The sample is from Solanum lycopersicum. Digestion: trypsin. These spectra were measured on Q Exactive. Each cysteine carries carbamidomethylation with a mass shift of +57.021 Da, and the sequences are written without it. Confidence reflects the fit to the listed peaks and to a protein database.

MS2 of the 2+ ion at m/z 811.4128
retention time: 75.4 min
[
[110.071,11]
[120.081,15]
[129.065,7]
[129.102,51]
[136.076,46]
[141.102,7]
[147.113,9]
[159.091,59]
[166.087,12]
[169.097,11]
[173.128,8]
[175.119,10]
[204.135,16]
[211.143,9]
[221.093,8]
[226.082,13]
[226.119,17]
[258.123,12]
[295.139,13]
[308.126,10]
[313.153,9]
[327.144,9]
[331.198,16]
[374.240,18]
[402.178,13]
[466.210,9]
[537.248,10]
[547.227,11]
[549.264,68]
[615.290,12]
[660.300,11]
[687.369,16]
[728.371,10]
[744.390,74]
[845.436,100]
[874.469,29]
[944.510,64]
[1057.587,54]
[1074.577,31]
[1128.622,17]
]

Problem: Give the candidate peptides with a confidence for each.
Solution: YGSWALVTGPTDGIGK (99%)

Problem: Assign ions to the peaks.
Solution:
| m/z | ion |
|---|---|
| 129.102 | y1-H2O |
| 136.076 | immonium Y |
| 147.113 | y1 |
| 159.091 | immonium W |
| 204.135 | y2 |
| 221.093 | b2 |
| 258.123 | int(WA) |
| 308.126 | b3 |
| 374.240 | y4 |
| 402.178 | int(GSWA) |
| 547.227 | b5-H2O |
| 687.369 | y7 |
| 744.390 | y8 |
| 845.436 | y9 |
| 944.510 | y10 |
| 1057.587 | y11 |
| 1128.622 | y12 |

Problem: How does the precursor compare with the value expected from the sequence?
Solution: Calculation gives m/z 811.4147, hence an error of -2.3 ppm.

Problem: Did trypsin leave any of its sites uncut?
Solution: Zero missed sites.

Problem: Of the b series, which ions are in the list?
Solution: b2 and b3.